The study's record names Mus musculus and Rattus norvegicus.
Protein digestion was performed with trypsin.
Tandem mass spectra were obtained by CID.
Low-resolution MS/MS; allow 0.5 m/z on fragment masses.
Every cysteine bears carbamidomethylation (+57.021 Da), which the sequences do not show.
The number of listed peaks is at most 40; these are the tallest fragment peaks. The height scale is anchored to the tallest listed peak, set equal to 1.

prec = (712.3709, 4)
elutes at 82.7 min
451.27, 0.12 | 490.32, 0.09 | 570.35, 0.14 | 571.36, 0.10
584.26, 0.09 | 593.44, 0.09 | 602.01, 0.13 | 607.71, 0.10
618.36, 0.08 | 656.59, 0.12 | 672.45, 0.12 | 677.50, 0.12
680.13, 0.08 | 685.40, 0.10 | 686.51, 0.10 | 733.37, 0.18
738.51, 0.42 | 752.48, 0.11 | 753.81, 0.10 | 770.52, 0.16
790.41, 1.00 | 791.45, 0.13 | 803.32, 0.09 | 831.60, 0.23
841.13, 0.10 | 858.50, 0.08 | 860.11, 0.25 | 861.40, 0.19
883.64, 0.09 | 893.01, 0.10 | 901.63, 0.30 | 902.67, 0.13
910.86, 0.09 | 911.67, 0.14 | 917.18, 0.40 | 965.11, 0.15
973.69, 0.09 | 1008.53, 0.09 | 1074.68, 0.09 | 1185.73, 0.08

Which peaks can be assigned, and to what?
mz,ion
490.32,y(4)
618.36,y(5)
733.37,y(6)
790.41,y(7)
861.40,y(8)
1008.53,y(9)
738.51,y(14)++
831.60,y(15)++
860.11,y(16)++
917.18,y(17)++
973.69,y(18)++
570.35,b(5)
770.52,b(7)
901.63,b(8)
1185.73,b(11)
841.13,b(15)++
752.48,b(7)-H2O
791.45,y(7) 13C
902.67,b(8) 13C

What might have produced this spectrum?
{"QTIQVSLMLNGWPVISAFAGDQDVTR": 0.99}

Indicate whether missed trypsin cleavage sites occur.
No, none.

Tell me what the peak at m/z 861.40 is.
The ion y(8) accounts for m/z 861.40: the last 8 residues (AGDQDVTR), charge 1+.

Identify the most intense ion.
At m/z 790.41 the ion is y(7), which denotes the last 7 residues (GDQDVTR), charge 1+.

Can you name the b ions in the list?
b5, b7, b8, b11 and b15.